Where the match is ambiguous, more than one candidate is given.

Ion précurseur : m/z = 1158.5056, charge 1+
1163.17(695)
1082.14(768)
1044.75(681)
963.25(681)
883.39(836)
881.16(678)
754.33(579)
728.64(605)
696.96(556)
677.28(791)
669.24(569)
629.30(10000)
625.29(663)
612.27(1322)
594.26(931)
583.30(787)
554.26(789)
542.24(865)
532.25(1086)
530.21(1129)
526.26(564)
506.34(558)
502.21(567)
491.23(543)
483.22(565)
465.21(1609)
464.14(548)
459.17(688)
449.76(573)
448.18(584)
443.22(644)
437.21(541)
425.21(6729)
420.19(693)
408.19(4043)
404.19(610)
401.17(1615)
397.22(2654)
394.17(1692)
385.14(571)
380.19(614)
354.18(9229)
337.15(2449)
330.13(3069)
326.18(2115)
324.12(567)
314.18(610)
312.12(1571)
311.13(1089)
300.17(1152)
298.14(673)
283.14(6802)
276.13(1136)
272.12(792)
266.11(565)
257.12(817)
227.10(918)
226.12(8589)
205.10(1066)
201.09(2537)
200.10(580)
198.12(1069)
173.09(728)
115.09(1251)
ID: AEEAEPQGAAW
ID confidence: 99%
Modifications: none; Calculated monoisotopic mass: 1157.4989 Da; Precursor error: -0.5 ppm; Bonds covered: 8 of 10; Species: Homo sapiens; Neutral mass: 1157.498 Da
Marked peaks: 205.10 [y(1)], 276.13 [y(2)], 404.19 [y(4)], 532.25 [y(5)], 629.30 [y(6)], 201.09 [b(2)], 330.13 [b(3)], 401.17 [b(4)], 530.21 [b(5)], 883.39 [b(9)], 612.27 [y(6)-17], 173.09 [a(2)], 502.21 [a(5)], 200.10 [internal-GAA], 257.12 [internal-QGA], 283.14 [internal-PQG], 298.14 [internal-AEP], 354.18 [internal-PQGA], 425.21 [internal-PQGAA], 459.17 [internal-EEAE]

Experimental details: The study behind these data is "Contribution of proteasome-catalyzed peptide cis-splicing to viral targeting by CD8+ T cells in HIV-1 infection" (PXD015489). Organism: Homo sapiens. No enzymatic digestion preceded the measurement of these peptides. Acquisition was done on Orbitrap Fusion Lumos.